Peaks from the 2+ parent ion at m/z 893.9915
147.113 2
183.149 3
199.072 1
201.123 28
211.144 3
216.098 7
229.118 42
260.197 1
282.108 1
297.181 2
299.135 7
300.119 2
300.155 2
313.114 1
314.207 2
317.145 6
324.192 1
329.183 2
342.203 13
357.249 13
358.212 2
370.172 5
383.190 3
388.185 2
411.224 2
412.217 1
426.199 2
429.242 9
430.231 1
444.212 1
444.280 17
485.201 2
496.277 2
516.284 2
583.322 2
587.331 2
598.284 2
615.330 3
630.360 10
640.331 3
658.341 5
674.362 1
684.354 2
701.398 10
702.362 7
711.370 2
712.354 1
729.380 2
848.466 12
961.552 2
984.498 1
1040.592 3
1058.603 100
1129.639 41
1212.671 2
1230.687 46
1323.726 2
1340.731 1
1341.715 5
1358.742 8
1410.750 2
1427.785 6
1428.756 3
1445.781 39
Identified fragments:
y1: 147.113
int PI-CO: 183.149
a2: 201.123
int PI: 211.144
int SQ: 216.098
b2: 229.118
y2: 260.197
int SQT-H2O: 299.135
a3: 314.207
int SQT: 317.145
b3-H2O: 324.192
int ISQ: 329.183
b3: 342.203
y3: 357.249
int PIF: 358.212
int SQTA: 388.185
b4-H2O: 411.224
int ISQT: 430.231
y4: 444.280
int PIFAW: 615.330
y5: 630.360
b6-H2O: 640.331
b6: 658.341
y6: 701.398
int PIFAWS: 702.362
b7-H2O: 711.370
b7-NH3: 712.354
b7: 729.380
y7: 848.466
y8: 961.552
y9-H2O: 1040.592
y9: 1058.603
y10: 1129.639
y11-H2O: 1212.671
y11: 1230.687
y12-H2O: 1340.731
y12-NH3: 1341.715
y12: 1358.742
y13-NH3: 1428.756
y13: 1445.781
Proposed peptide: DLISQTAPIFAWSPLK, 99%
Mods: none
Formula: C85H131N19O23
Theoretical neutral mass: 1785.9665 Da
Precursor error: +1.1 ppm
Intensity explained: 89%
Cleavages seen: 14 of 15
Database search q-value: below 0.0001

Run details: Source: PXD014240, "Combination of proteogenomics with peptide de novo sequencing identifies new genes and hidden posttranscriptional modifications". The biological material was derived from Sordaria macrospora. Sample details: strain: R19027 (wild type); genotype: wild type; genome: PRJNA391581; material: mycelium; time: 7 days; medium: BMM liquid medium; method: trypsin digestion, pH 8. The protease used was trypsin.